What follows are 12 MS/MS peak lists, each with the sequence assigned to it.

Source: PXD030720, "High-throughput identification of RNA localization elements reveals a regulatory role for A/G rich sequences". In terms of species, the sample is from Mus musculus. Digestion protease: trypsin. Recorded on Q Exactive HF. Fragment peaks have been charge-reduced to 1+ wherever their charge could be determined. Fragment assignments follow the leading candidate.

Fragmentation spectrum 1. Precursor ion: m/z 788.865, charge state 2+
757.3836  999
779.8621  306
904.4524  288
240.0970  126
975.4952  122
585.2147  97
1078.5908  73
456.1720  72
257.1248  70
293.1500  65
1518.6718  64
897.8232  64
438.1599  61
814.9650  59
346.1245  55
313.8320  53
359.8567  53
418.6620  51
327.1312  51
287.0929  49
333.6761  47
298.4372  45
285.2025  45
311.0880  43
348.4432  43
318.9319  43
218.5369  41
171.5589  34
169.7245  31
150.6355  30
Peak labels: 757.38 y6, 904.45 y7 +F, 975.50 y8 +A, 257.12 b2 +QQ, 240.10 b2-NH3, 327.13 b3-NH3, 456.17 b4-NH3, 585.21 b5-NH3, 779.86 p-H2O 2+, 346.12 internal-SEE
Peptide call: QQSEEAFPQEQQK (probable)
Share of listed intensity explained: 69% | Cleavages seen: 4 of 12 | Species: Mus musculus

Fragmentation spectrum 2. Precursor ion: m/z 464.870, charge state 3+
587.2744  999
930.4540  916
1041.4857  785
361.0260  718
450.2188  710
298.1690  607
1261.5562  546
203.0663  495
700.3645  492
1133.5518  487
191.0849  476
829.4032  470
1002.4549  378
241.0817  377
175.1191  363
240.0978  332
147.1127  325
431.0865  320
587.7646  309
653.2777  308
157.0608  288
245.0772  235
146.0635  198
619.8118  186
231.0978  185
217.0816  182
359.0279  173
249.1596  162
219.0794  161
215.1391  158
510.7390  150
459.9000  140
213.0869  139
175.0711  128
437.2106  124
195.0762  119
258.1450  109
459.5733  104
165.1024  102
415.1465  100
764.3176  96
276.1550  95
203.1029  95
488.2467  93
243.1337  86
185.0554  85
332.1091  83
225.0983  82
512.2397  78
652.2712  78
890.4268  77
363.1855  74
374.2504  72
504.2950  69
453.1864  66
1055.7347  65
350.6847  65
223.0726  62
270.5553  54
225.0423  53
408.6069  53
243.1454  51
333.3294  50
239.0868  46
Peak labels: 147.11 y1 +K, 276.16 y2 +E, 363.19 y3 +S, 450.22 y4 +S, 587.27 y5 +H, 700.36 y6 +L, 350.68 y6 2+, 829.40 y7 +E, 930.45 y8 +T, 587.76 y10 2+ +DE, 1261.56 y11 +S, 219.08 b2 +MS, 258.15 y2-H2O, 1041.49 y9-H2O, 191.08 a2, 157.06 internal-SS-H2O, 175.07 internal-SS, 185.06 internal-SD-H2O, 203.07 internal-SD, 203.10 internal-ET-CO, 213.09 internal-ET-H2O, 215.14 internal-EL-CO, 217.08 internal-SE, 225.10 internal-HS, 231.10 internal-ET, 243.13 internal-EL, 245.08 internal-DE, 332.11 internal-SDE
Peptide call: MSDETELHSSEK (secure)
Share of listed intensity explained: 57% | Cleavages seen: 10 of 11 | Species: Mus musculus

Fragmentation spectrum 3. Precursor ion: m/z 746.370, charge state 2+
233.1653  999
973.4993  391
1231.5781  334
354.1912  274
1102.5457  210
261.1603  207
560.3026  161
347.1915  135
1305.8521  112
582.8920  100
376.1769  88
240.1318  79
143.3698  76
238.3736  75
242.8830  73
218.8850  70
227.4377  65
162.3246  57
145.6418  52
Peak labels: 347.19 y3 +AEK, 560.30 y6 +AAA, 973.50 y10, 1102.55 y11 +E, 1231.58 y12 +E, 261.16 b2 +FL, 233.17 a2
Peptide call: FLEEGNLEAAAAEK (probable)
Share of listed intensity explained: 69% | Cleavages seen: 5 of 13 | Species: Mus musculus

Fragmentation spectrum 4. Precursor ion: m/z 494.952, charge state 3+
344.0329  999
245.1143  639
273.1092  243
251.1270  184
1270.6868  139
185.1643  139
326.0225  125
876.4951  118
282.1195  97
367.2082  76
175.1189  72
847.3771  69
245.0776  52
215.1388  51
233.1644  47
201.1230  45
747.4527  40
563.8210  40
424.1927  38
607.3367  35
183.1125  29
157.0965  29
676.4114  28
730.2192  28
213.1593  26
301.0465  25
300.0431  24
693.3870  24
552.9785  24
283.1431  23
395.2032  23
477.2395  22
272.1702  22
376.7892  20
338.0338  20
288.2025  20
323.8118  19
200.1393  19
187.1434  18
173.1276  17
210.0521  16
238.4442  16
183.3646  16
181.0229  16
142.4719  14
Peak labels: 175.12 y1 +R, 288.20 y2 +L, 676.41 y5 +LQF, 747.45 y6 +A, 876.50 y7 +E, 563.82 y9 2+ +HL, 1270.69 y11 +SG, 213.16 b2 +VI, 185.16 a2
Peptide call: VISGHLEALQFLR (secure)
Share of listed intensity explained: 16% | Cleavages seen: 7 of 12 | Species: Mus musculus

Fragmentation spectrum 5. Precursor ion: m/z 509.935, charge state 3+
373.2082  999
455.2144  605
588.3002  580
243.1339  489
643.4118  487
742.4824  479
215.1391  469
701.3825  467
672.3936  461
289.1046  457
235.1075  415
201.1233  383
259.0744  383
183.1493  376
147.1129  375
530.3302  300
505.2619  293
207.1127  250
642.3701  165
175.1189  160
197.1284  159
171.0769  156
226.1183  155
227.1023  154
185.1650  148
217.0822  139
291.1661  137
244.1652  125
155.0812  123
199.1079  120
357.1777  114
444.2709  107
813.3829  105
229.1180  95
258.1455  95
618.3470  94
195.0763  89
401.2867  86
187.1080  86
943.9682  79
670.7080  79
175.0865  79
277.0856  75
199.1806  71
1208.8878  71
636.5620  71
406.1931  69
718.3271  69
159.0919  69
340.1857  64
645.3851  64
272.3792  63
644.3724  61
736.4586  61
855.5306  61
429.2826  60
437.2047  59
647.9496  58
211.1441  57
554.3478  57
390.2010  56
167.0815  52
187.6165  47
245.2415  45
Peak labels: 147.11 y1 +K, 373.21 y3 +PE, 187.11 y3 2+, 588.30 y5 +SQ, 701.38 y6 +L, 357.18 b4, 258.15 y2-H2O, 171.08 b2-H2O, 340.19 internal-PIE, 455.21 internal-PIED
Peptide call: TSAPIEDILSQPEK (probable)
Share of listed intensity explained: 28% | Cleavages seen: 5 of 13 | Species: Mus musculus

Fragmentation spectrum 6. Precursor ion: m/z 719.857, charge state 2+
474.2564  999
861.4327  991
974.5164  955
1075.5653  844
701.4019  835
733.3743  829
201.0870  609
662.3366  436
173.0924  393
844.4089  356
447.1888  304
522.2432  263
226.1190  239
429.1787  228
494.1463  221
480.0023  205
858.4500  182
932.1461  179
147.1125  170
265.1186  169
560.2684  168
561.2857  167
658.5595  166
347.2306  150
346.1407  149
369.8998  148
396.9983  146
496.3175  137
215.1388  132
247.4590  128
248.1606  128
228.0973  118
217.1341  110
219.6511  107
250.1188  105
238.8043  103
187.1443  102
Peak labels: 147.11 y1 +K, 248.16 y2 +T, 474.26 y4 +PE, 561.29 y5 +S, 662.34 y6 +T, 733.37 y7 +A, 861.43 y8 +Q, 974.52 y9 +L, 1075.57 y10 +T, 201.09 b2 +EA, 844.41 y8-NH3, 346.14 b3-H2O, 447.19 b4-H2O, 560.27 b5-H2O, 173.09 a2, 187.14 internal-TL-CO, 215.14 internal-TL, 265.12 internal-YT
Peptide call: EAYTLQATSPETK (secure)
Share of listed intensity explained: 68% | Cleavages seen: 10 of 12 | Species: Mus musculus

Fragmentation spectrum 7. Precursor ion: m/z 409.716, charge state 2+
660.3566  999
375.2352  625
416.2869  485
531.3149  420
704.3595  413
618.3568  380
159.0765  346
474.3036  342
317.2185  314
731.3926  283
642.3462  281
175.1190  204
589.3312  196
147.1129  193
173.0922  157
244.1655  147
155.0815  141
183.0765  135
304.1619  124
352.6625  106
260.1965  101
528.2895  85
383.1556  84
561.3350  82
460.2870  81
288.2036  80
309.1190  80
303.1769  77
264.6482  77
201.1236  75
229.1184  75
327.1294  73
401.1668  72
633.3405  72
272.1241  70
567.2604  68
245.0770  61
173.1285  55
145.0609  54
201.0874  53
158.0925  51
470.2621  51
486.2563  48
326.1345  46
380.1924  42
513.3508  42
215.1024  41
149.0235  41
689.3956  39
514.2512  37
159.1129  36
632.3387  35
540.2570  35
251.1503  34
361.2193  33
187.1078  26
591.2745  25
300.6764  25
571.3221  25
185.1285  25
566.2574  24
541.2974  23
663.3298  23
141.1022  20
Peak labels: 147.11 y1 +K, 260.20 y2 +L, 317.22 y3 +G, 416.29 y4 +V, 531.31 y5 +D, 660.36 y6 +E, 731.39 y7 +A, 159.08 b2 +SA, 642.35 y6-H2O, 272.12 internal-DVG, 401.17 internal-EDVG
Peptide call: SAEDVGLK (secure)
Share of listed intensity explained: 41% | Cleavages seen: 7 of 7 | Species: Mus musculus

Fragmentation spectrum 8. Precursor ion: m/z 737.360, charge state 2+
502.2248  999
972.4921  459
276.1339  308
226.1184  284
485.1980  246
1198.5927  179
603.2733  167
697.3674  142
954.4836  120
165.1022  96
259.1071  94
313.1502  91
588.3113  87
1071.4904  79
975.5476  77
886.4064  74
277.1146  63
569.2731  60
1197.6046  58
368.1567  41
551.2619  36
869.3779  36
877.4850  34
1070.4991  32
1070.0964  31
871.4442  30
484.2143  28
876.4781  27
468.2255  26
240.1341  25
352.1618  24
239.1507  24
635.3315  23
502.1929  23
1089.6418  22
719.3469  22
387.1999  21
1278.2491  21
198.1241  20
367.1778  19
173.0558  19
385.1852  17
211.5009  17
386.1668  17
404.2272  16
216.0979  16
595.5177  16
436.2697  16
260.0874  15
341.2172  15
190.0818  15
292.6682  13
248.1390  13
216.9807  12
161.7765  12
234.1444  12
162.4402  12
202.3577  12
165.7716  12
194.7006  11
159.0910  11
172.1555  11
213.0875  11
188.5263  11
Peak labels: 190.08 y2 +GN, 277.11 y3 +S, 502.22 y5 +PQ, 603.27 y6 +T, 886.41 y8 +PW, 1198.59 y11 +KPS, 276.13 b2 +FQ, 404.23 b3 +K, 588.31 b5 +PS, 871.44 b7 +PW, 972.49 b8 +T, 1197.60 b10 +PQ, 173.06 y2-NH3, 260.09 y3-NH3, 484.21 y5-H2O, 485.20 y5-NH3, 869.38 y8-NH3, 259.11 b2-NH3, 387.20 b3-NH3, 954.48 b8-H2O, 248.14 a2, 198.12 internal-PQ-CO, 216.10 internal-QS, 226.12 internal-PQ, 313.15 internal-PQS, 367.18 internal-PWT-H2O, 385.19 internal-PWT, 468.23 internal-PSPW, 569.27 internal-PSPWT, 159.09 immonium W
Peptide call: FQKPSPWTPQSGN (secure)
Share of listed intensity explained: 78% | Cleavages seen: 7 of 12

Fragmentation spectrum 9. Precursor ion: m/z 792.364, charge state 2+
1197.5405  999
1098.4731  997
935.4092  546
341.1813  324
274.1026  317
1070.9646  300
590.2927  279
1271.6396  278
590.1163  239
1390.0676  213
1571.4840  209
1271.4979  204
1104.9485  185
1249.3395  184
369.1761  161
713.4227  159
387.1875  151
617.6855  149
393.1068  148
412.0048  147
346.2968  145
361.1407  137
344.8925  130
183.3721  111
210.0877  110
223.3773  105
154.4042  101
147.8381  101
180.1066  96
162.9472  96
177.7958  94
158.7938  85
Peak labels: 590.29 y4, 935.41 y7 +TED, 1098.47 y8 +Y, 1197.54 y9 +V, 274.10 b3 +ESG, 387.19 b4 +L, 369.18 b4-H2O
Peptide call: ESGLVYTEDEWQK (probable)
Share of listed intensity explained: 46% | Cleavages seen: 5 of 12 | Species: Mus musculus

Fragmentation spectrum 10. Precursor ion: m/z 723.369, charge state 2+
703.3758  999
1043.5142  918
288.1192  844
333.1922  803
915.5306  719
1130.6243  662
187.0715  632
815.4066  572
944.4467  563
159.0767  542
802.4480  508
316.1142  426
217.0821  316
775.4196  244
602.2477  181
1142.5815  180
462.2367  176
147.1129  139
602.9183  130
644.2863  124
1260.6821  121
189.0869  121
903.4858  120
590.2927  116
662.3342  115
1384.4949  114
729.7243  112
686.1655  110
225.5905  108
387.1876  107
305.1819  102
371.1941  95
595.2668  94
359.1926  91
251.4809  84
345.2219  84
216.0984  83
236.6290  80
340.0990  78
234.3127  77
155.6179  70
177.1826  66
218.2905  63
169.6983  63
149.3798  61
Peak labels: 147.11 y1 +K, 333.19 y2 +W, 462.24 y3 +E, 590.29 y4 +Q, 703.38 y5 +L, 802.45 y6 +V, 915.53 y7 +L, 1130.62 y9 +SQ, 187.07 b2 +DA, 316.11 b3 +E, 644.29 b6 +SQL, 159.08 a2, 288.12 a3, 189.09 internal-ES-CO, 216.10 internal-SQ, 217.08 internal-ES, 371.19 internal-LQE
Peptide call: DAESQLVLQEWK (secure)
Share of listed intensity explained: 61% | Cleavages seen: 9 of 11

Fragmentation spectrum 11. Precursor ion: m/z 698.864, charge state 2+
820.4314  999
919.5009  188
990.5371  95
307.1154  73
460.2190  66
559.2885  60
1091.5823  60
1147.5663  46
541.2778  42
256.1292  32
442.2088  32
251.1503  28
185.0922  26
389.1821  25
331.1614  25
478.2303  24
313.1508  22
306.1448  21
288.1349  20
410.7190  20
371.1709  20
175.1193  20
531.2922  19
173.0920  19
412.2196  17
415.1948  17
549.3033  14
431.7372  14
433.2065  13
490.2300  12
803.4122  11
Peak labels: 175.12 y1 +R, 820.43 y7, 410.72 y7 2+, 919.50 y8 +V, 990.54 y9 +A, 1091.58 y10 +T, 306.14 b3 +FGT, 478.23 b5 +TA, 803.41 y7-NH3, 288.13 b3-H2O, 389.18 b4-H2O, 460.22 b5-H2O, 559.29 b6-H2O, 173.09 internal-TA, 331.16 internal-GTTA, 490.23 internal-PTYQ
Peptide call: FGTTAVPTYQVGR (probable)
Share of listed intensity explained: 80% | Cleavages seen: 5 of 12 | Species: Mus musculus

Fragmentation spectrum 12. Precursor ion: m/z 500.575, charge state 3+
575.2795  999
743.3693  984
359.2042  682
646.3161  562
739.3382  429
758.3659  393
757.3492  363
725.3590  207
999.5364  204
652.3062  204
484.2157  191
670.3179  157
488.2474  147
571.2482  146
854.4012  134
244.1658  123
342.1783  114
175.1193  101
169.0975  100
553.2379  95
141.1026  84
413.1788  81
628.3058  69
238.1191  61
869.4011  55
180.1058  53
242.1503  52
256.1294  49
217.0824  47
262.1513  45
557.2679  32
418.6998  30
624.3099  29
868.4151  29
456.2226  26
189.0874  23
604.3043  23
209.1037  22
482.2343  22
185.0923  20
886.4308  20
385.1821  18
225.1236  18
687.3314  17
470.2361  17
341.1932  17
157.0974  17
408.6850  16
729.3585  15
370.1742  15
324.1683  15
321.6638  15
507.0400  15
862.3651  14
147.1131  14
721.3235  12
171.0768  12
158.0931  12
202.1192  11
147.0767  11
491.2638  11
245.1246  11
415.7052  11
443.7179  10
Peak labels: 175.12 y1 +R, 262.15 y2 +S, 359.20 y3 +P, 180.11 y3 2+, 488.25 y4 +E, 575.28 y5 +S, 646.32 y6 +A, 743.37 y7 +P, 415.71 y8 2+ +S, 413.18 b4, 484.22 b5 +A, 571.25 b6 +S, 670.32 b7 +V, 757.35 b8 +S, 854.40 b9 +P, 158.09 y1-NH3, 245.12 y2-NH3, 341.19 y3-H2O, 342.18 y3-NH3, 470.24 y4-H2O, 557.27 y5-H2O, 628.31 y6-H2O, 725.36 y7-H2O, 553.24 b6-H2O, 652.31 b7-H2O, 739.34 b8-H2O, 370.17 b8-H2O 2+, 418.70 b9-H2O 2+, 147.08 a2, 385.18 a4, 456.22 a5, 729.36 a8, 141.10 internal-PA-CO, 157.10 internal-SP-CO, 169.10 internal-PA, 171.08 internal-ST-H2O, 185.09 internal-SP, 189.09 internal-ST, 209.10 internal-HA, 217.08 internal-SE, 238.12 internal-SPA-H2O, 256.13 internal-SPA
Peptide call: SSTHASVSPASEPSR (secure)
Share of listed intensity explained: 85% | Cleavages seen: 11 of 14 | Species: Mus musculus